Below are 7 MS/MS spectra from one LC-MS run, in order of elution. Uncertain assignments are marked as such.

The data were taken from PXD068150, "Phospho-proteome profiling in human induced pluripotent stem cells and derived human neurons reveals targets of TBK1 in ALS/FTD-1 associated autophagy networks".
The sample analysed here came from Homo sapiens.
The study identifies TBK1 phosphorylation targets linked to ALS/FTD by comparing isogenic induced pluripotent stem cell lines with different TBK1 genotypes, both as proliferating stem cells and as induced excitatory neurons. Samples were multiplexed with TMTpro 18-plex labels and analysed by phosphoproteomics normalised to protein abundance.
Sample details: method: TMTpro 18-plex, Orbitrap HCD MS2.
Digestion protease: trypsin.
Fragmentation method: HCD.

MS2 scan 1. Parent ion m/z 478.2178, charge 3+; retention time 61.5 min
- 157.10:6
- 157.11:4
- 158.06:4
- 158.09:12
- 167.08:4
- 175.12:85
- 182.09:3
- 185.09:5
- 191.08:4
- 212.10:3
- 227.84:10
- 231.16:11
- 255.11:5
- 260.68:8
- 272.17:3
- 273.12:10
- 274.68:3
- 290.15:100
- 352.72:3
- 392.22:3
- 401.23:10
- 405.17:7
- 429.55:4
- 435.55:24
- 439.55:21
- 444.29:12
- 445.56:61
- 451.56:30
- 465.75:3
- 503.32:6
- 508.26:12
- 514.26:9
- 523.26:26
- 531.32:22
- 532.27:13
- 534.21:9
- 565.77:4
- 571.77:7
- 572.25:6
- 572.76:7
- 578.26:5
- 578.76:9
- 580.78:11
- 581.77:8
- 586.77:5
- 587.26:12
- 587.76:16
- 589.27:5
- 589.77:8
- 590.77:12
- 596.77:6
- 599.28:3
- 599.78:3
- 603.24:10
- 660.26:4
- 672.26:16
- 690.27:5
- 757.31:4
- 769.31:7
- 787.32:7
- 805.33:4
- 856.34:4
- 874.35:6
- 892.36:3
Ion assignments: 175.12 [y_1 +R], 290.15 [y_2 +D], 405.17 [y_3 +D], 534.21 [y_4 +E], 231.16 [b_1²⁺ +[+304.2071]-R], 274.68 [b_2²⁺ +S], 572.25 [b_7²⁺], 157.11 [y_1-H2O], 158.09 [y_1-NH3], 273.12 [y_2-NH3], 603.24 [y_5-H3PO4], 690.27 [y_6-H3PO4], 787.32 [y_7-H3PO4], 874.35 [y_8-H3PO4], 531.32 [b_2-NH3], 401.23 [b_5-H3PO4²⁺], 465.75 [b_6-H3PO4²⁺], 523.26 [b_7-H3PO4²⁺], 580.78 [b_8-H3PO4²⁺], 445.56 [p-H3PO4³⁺], 157.10 [internal SP-CO], 167.08 [internal SP-H2O], 185.09 [internal SP], 572.76 [b_7²⁺ iso1]
First choice: [+304.2071]-RSPSS[+79.9663]EDDR
Match probability: 0.85
Next best: [+304.2071]-RSPS[+79.9663]SEDDR 0.15
The peaks do not settle the modification site.

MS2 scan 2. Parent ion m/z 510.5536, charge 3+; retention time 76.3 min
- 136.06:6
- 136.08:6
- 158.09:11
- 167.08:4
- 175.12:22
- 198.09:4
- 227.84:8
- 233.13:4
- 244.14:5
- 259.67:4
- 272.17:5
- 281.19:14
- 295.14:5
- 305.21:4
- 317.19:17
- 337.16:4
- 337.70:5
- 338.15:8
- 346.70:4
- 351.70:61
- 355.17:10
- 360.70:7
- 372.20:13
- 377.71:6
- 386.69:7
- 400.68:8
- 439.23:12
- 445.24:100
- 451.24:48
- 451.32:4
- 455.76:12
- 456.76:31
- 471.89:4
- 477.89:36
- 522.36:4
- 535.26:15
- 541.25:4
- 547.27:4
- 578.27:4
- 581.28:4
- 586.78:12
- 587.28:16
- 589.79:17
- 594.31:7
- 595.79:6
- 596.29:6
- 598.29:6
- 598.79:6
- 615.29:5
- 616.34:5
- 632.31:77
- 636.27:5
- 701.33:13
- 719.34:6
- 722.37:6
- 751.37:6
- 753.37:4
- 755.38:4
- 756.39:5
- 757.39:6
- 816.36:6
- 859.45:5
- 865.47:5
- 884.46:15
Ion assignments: 175.12 [y_1 +R], 259.67 [b_2²⁺ +[+304.2071]-GR], 317.19 [b_3²⁺ +D], 400.68 [b_4²⁺ +S[+79.9663]], 158.09 [y_1-NH3], 244.14 [y_2-H3PO4], 372.20 [y_3-H3PO4], 535.26 [y_4-H3PO4], 632.31 [y_5-H3PO4], 616.34 [b_3-NH3], 351.70 [b_4-H3PO4²⁺], 477.89 [p-H3PO4³⁺], 136.08 [Y immonium], 305.21 [cleaved tag]
First choice: [+304.2071]-GRDS[+79.9663]PYQS[+79.9663]R
Match probability: 0.95

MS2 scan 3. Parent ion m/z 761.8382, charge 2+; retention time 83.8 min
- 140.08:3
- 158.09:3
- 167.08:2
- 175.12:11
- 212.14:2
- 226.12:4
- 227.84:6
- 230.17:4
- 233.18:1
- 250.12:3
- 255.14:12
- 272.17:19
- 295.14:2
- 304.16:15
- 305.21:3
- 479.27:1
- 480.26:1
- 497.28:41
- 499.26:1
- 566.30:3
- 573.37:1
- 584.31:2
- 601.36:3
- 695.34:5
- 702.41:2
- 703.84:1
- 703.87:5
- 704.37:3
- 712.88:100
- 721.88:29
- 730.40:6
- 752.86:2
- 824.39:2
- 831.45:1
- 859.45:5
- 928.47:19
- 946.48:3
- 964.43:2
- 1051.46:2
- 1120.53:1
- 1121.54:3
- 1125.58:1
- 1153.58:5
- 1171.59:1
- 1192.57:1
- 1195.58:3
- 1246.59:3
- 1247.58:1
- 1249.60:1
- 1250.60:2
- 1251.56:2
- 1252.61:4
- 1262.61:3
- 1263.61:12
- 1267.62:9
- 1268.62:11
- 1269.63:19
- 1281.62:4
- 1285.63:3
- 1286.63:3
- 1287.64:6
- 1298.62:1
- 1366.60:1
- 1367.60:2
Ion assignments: 175.12 [y_1 +R], 304.16 [y_2 +E], 964.43 [y_10], 1051.46 [y_11 +S], 158.09 [y_1-NH3], 1121.54 [b_10-H3PO4], 1250.60 [b_11-H3PO4], 305.21 [cleaved tag]
First choice: [+304.2071]-S[+79.9663]SGSGSSVADER
Match probability: 0.80

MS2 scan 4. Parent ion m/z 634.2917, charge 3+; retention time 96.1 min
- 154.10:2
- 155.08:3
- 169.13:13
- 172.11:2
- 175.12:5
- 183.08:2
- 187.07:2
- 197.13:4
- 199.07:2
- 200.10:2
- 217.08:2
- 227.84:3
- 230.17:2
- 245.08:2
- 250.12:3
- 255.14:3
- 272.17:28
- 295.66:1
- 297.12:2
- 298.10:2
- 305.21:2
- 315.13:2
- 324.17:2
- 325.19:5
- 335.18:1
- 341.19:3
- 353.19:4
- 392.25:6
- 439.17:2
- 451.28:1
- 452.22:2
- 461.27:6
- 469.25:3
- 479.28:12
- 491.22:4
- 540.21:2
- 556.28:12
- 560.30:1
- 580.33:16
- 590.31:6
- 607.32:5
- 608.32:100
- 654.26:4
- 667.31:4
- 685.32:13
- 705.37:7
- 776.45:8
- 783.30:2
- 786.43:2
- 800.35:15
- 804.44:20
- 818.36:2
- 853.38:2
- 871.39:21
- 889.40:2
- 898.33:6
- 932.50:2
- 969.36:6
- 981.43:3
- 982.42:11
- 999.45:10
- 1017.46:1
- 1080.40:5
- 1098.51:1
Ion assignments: 175.12 [y_1 +R], 272.17 [y_2 +P], 439.17 [y_3 +S[+79.9663]], 654.26 [y_5 +SQ], 783.30 [y_6 +E], 898.33 [y_7 +D], 969.36 [y_8 +A], 392.25 [b_1 +[+304.2071]-S], 479.28 [b_2 +S], 608.32 [b_3 +E], 705.37 [b_4 +P], 804.44 [b_5 +V], 932.50 [b_6 +Q], 255.14 [y_2-NH3], 341.19 [y_3-H3PO4], 469.25 [y_4-H3PO4], 556.28 [y_5-H3PO4], 685.32 [y_6-H3PO4], 800.35 [y_7-H3PO4], 871.39 [y_8-H3PO4], 999.45 [y_9-H3PO4], 1080.40 [y_9-NH3], 540.21 [y_9-H2O²⁺], 1098.51 [y_10-H3PO4], 461.27 [b_2-H2O], 590.31 [b_3-H2O], 786.43 [b_5-H2O], 451.28 [a_2], 580.33 [a_3], 776.45 [a_5], 169.13 [internal PV-CO], 172.11 [internal QA-CO], 187.07 [internal AD], 197.13 [internal PV], 199.07 [internal SE-H2O], 200.10 [internal QA], 217.08 [internal SE], 245.08 [internal DE], 315.13 [internal QAD], 325.19 [internal PVQ], 305.21 [cleaved tag]
First choice: [+304.2071]-SSEPVQADESQS[+79.9663]PR
Match probability: 0.99

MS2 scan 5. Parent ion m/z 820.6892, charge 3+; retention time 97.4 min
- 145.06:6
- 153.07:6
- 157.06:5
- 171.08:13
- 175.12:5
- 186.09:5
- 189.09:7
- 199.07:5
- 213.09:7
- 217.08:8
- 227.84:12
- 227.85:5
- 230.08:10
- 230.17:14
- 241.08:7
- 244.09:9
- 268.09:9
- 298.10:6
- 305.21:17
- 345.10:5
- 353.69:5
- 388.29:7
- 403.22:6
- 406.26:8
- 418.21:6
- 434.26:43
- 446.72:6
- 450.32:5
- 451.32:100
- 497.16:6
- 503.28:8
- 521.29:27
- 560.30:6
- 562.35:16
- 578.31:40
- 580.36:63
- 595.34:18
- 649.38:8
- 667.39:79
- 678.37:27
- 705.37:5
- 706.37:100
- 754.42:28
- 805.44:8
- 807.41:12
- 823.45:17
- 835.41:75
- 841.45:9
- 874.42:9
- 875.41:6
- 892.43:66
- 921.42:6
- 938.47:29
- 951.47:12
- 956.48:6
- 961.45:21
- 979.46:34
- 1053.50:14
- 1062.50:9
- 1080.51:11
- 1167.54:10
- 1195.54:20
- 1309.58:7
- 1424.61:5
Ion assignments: 451.32 [y_1 +K[+304.2071]], 580.36 [y_2 +E], 667.39 [y_3 +S], 754.42 [y_4 +S], 921.42 [y_5 +S[+79.9663]], 434.26 [b_1 +[+304.2071]-E], 521.29 [b_2 +S], 578.31 [b_3 +G], 706.37 [b_4 +Q], 835.41 [b_5 +E], 892.43 [b_6 +G], 979.46 [b_7 +S], 1080.51 [b_8 +T], 1195.54 [b_9 +D], 1309.58 [b_10 +N], 1424.61 [b_11 +D], 562.35 [y_2-H2O], 649.38 [y_3-H2O], 823.45 [y_5-H3PO4], 938.47 [y_6-H3PO4], 1053.50 [y_7-H3PO4], 1167.54 [y_8-H3PO4], 503.28 [b_2-H2O], 560.30 [b_3-H2O], 874.42 [b_6-H2O], 875.41 [b_6-NH3], 961.45 [b_7-H2O], 1062.50 [b_8-H2O], 406.26 [a_1], 678.37 [a_4], 807.41 [a_5], 951.47 [a_7], 145.06 [internal SG], 171.08 [internal ST-H2O], 186.09 [internal GQ], 189.09 [internal ST], 199.07 [internal TD-H2O], 217.08 [internal TD], 230.08 [internal DN], 345.10 [internal DND], 305.21 [cleaved tag]
First choice: [+304.2071]-ESGQEGSTDNDDS[+79.9663]SSEK[+304.2071]
Match probability: 0.95

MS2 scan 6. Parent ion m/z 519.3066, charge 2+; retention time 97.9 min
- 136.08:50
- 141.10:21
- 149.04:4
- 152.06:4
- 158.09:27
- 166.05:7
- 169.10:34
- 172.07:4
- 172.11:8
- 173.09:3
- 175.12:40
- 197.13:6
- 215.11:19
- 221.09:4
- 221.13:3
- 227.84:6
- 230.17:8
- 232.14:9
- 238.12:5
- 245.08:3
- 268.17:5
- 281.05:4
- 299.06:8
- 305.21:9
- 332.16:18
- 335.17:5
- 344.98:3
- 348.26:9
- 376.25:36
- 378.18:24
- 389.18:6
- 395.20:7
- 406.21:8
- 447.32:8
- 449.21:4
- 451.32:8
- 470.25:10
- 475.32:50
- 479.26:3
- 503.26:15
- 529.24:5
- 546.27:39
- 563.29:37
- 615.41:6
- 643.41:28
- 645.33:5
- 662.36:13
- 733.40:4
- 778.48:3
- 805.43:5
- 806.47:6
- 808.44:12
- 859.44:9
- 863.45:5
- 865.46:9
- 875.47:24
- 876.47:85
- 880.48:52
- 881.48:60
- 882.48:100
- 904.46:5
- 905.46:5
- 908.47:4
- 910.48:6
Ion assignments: 175.12 [y_1 +R], 232.14 [y_2 +G], 395.20 [y_3 +Y], 563.29 [y_5 +PA], 662.36 [y_6 +V], 376.25 [b_1 +[+304.2071]-A], 475.32 [b_2 +V], 643.41 [b_4 +PA], 806.47 [b_5 +Y], 158.09 [y_1-NH3], 215.11 [y_2-NH3], 378.18 [y_3-NH3], 449.21 [y_4-NH3], 546.27 [y_5-NH3], 645.33 [y_6-NH3], 348.26 [a_1], 447.32 [a_2], 615.41 [a_4], 778.48 [a_5], 268.17 [internal VPA], 332.16 [internal PAY], 389.18 [internal PAYG], 136.08 [Y immonium], 305.21 [cleaved tag]
First choice: [+304.2071]-AVPAYGR
Match probability: 0.99

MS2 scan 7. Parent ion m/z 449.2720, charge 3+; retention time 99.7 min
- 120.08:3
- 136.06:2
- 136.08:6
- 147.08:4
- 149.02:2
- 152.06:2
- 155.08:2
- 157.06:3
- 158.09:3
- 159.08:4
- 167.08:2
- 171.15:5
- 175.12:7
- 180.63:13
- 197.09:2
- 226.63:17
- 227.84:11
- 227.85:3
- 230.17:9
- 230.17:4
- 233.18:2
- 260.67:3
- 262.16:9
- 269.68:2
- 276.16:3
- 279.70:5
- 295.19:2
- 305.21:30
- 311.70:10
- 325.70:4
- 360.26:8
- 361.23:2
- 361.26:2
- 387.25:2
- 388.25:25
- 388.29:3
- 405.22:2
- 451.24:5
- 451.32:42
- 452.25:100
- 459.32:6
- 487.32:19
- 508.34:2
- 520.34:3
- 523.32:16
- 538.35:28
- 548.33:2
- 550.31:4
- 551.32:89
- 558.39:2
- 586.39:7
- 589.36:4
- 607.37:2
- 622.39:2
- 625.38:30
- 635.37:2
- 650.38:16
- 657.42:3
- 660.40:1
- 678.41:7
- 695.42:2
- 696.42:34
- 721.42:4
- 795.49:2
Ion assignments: 451.32 [y_1 +K[+304.2071]], 538.35 [y_2 +S], 269.68 [y_2²⁺], 625.38 [y_3 +S], 696.42 [y_4 +A], 795.49 [y_5 +V], 452.25 [b_1 +[+304.2071]-M[+15.9949]], 551.32 [b_2 +V], 650.38 [b_3 +V], 721.42 [b_4 +A], 520.34 [y_2-H2O], 260.67 [y_2-H2O²⁺], 607.37 [y_3-H2O], 678.41 [y_4-H2O], 487.32 [b_2-CH4SO], 586.39 [b_3-CH4SO], 657.42 [b_4-CH4SO], 523.32 [a_2], 622.39 [a_3], 159.08 [internal AS], 305.21 [cleaved tag]
First choice: [+304.2071]-M[+15.9949]VVASSK[+304.2071]
Match probability: 0.99